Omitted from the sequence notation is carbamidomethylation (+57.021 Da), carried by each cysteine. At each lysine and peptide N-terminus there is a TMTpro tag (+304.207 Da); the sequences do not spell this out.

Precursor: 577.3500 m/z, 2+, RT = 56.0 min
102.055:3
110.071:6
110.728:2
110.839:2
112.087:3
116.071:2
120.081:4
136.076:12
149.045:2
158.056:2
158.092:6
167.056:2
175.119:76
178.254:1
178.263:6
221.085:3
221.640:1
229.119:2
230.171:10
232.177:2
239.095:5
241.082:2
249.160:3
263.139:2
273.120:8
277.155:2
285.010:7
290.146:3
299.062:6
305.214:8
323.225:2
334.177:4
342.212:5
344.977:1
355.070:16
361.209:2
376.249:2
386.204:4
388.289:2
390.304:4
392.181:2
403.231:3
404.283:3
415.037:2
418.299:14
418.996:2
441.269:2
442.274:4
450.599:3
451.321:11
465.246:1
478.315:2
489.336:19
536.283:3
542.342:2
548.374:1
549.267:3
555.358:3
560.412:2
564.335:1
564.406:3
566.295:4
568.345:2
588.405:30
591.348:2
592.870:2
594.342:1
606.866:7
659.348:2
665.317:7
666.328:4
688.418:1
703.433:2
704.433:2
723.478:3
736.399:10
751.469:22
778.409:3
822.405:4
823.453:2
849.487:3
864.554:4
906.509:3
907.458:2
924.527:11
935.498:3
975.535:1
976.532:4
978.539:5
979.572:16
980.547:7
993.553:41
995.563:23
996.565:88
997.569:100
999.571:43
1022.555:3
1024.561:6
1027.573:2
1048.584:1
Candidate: LAVYIDR (very high, 99%)
Molecular formula: C47[13C]7H89N11[15N]2O14
Matched intensity: 33%
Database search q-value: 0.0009
From protein: Prelamin-A/C (Lmna, P48678)
Location: 42-48
Observed mass: 1152.685 Da
Ions assigned: Imm-R-NH3 112.087; Imm-Y 136.076; y(1)-NH3 158.092; y(1) 175.119; y(2)-NH3 273.120; y(2) 290.146; whole tag 305.214; internal AVY 334.177; y(3)-NH3 386.204; a(1) 390.304; internal YID 392.181; y(3) 403.231; b(1) 418.299; b(2) 489.336; y(4)-NH3 549.267; a(3) 560.412; y(4) 566.295; prec-H2O++ 568.345; b(3) 588.405; a(4) 723.478; y(6) 736.399; b(4) 751.469; b(5) 864.554; b(6) 979.572

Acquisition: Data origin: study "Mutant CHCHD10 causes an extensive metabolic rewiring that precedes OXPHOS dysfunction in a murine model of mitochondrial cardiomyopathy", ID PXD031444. The sample derives from Mus musculus. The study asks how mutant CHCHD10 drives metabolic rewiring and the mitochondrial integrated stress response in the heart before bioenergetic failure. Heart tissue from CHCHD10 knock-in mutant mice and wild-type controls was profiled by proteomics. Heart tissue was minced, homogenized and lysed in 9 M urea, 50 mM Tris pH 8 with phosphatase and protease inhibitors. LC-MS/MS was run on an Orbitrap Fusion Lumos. Peptides were generated by digestion with trypsin. Instrument used: Orbitrap Fusion Lumos. Fragmentation used: HCD.